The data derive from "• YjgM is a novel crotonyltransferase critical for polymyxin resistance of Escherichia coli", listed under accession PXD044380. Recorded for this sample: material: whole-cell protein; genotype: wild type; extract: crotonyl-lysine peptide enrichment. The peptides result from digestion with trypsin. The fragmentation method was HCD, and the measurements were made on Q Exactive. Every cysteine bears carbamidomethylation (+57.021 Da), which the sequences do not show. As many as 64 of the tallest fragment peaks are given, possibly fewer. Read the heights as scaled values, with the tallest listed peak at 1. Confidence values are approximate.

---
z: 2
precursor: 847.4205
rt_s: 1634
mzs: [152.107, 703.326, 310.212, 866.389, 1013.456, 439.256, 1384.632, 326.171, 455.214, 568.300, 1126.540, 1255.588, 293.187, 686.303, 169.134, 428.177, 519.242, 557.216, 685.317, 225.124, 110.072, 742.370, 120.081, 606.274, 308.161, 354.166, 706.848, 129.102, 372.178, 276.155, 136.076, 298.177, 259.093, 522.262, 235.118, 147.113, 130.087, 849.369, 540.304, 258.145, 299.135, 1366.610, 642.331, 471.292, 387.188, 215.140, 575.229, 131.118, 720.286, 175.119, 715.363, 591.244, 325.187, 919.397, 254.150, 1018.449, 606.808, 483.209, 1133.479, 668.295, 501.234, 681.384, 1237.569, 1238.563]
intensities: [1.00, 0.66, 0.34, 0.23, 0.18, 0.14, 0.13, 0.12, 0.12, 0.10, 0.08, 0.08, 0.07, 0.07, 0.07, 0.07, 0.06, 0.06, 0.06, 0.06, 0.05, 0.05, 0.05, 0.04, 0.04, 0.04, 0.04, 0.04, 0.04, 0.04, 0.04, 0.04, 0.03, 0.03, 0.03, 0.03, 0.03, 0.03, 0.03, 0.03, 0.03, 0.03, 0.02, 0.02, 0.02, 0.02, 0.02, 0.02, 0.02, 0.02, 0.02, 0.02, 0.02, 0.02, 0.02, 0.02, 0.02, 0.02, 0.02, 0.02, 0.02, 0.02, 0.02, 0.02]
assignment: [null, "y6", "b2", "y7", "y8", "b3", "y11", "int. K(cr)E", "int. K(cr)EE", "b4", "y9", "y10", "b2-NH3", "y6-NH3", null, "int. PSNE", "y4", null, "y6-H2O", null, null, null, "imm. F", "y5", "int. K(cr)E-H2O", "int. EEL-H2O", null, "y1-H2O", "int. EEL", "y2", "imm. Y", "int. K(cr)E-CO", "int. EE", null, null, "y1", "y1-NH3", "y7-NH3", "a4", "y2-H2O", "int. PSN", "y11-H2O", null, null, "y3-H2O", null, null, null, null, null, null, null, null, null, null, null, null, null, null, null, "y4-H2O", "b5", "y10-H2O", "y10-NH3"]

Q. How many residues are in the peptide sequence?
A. 13 amino acid residues.

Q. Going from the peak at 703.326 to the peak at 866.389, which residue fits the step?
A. Subtraction gives 163.063, which matches the residue mass of tyrosine (Y) (163.063).

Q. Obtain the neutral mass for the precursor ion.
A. The expression (m/z − 1.00728) × 2 evaluates to 1692.826 Da.

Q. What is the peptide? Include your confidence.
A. {"IK(cr)EELFYPSNEEK": "99%"}

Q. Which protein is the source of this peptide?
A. ATP-dependent RNA helicase RhlB (rhlB, Q8XAT4), residues 231 to 243.